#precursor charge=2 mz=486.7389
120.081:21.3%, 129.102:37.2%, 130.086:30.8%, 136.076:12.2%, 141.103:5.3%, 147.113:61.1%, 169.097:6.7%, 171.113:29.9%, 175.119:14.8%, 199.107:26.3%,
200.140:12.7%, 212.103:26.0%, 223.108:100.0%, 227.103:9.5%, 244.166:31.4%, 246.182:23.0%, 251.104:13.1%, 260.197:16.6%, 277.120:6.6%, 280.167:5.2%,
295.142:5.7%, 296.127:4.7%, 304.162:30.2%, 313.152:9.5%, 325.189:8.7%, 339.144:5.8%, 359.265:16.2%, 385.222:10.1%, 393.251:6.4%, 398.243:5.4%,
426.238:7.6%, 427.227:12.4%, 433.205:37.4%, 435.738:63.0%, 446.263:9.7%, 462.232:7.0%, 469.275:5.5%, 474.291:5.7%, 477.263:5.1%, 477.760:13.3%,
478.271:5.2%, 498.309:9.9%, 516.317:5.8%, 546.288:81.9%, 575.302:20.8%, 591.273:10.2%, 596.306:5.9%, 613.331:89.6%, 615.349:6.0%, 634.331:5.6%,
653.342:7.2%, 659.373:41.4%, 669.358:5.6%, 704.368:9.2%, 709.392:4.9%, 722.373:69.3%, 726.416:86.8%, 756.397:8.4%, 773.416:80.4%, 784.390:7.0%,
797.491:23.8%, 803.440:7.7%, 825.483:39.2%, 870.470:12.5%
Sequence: SYFETTPK [99%]
Mods: none | Chemical formula: C45H65N9O15 | Protein match: Oxidoreductase domain protein (Celly_0455, F0R9G8) | Protein positions: 345-352 | Taxon: Cellulophaga lytica | Neutral mass: 971.463 Da | Residues the ladder does not order: S1-Y2
Peak annotations: 147.113 is y1 +K; 244.166 is y2 +P; 446.263 is y4 +TT; 575.302 is y5 +E; 722.373 is y6 +F; 251.104 is b2 +SY; 129.102 is y1-H2O; 130.086 is y1-NH3; 704.368 is y6-H2O; 223.108 is a2; 120.081 is imm. F; 136.076 is imm. Y

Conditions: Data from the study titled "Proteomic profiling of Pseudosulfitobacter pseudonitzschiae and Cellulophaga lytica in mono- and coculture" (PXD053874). The study covers Cellulophaga lytica and Pseudosulfitobacter pseudonitzschiae. Sample conditions: material: cells from agar colonies; medium: RMAR agar (1.2% agar). Protease used: trypsin. Note that the data were acquired on Orbitrap Exploris 480 with HCD fragmentation.